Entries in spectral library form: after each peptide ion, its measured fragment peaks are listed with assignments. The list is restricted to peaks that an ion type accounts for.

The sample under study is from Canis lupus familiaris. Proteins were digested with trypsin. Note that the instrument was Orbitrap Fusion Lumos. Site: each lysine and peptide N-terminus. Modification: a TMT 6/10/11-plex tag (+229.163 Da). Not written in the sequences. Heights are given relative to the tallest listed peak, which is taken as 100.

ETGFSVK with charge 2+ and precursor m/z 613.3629
(120.081) 8.0 F immonium
(230.170) 100.0 cleaved tag
(331.219) 27.0 a1+
(359.213) 30.6 b1+
(376.276) 58.4 y1+
(475.344) 13.2 y2+
(489.284) 7.0 a3+
(517.283) 15.1 b3+
(562.376) 17.9 y3+
(604.359) 13.7 p-H2O++
(636.359) 10.9 a4+
(664.353) 14.9 b4+
(709.444) 10.6 y4+
(723.394) 7.8 a5+
(751.386) 28.9 b5+
(766.470) 23.8 y5+
(832.443) 8.2 b6-H2O+
(850.456) 20.8 b6+
(867.514) 34.2 y6+
Confidence: 99%

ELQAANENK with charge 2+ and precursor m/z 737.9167
(230.170) 100.0 cleaved tag
(331.218) 24.5 a1+
(359.213) 65.7 b1+
(376.276) 32.5 y1+
(444.303) 9.6 a2+
(472.299) 35.5 b2+
(490.320) 26.7 y2+
(572.365) 16.2 a3+
(600.357) 58.3 b3+
(619.361) 16.3 y3+
(671.396) 27.3 b4+
(729.405) 32.7 p-NH3++
(733.408) 30.7 y4+
(742.431) 12.1 b5+
(804.446) 19.8 y5+
(856.473) 17.6 b6+
(875.479) 34.5 y6+
(985.520) 18.5 b7+
(1003.546) 16.7 y7+
(1116.623) 31.5 y8+
Confidence: 99%

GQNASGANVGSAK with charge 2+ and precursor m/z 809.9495
(230.170) 100.0 cleaved tag
(287.191) 25.7 b1+
(376.276) 52.4 y1+
(387.255) 27.3 a2+
(415.249) 23.7 b2+
(447.313) 17.0 y2+
(501.299) 16.6 a3+
(529.293) 48.0 b3+
(534.346) 23.3 y3+
(572.334) 14.8 a4+
(591.367) 60.6 y4+
(600.331) 28.0 b4+
(687.364) 24.4 b5+
(690.437) 20.9 y5+
(744.386) 25.9 b6+
(800.945) 23.8 p-H2O++
(801.437) 67.5 p-NH3++
(804.478) 24.1 y6+
(815.420) 39.2 b7+
(875.518) 14.1 y7+
(929.466) 62.6 b8+
(932.535) 23.5 y8+
(1019.565) 31.4 y9+
(1028.531) 19.9 b9+
(1085.556) 14.4 b10+
(1090.614) 18.7 y10+
(1172.592) 24.0 b11+
Confidence: 99%

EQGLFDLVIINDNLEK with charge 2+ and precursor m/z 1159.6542
(230.170) 44.4 cleaved tag
(331.219) 11.6 a1+
(359.213) 17.6 b1+
(376.276) 28.9 y1+
(459.275) 13.4 a2+
(487.270) 19.6 b2+
(505.317) 19.6 y2+
(544.297) 14.0 b3+
(732.444) 21.2 y4+
(919.475) 100.0 b6+
(961.521) 32.3 y6+
(1032.560) 60.7 b7+
(1074.600) 30.3 y7+
(1131.625) 57.5 b8+
(1187.682) 16.0 y8+
(1244.713) 23.5 b9+
Confidence: 99%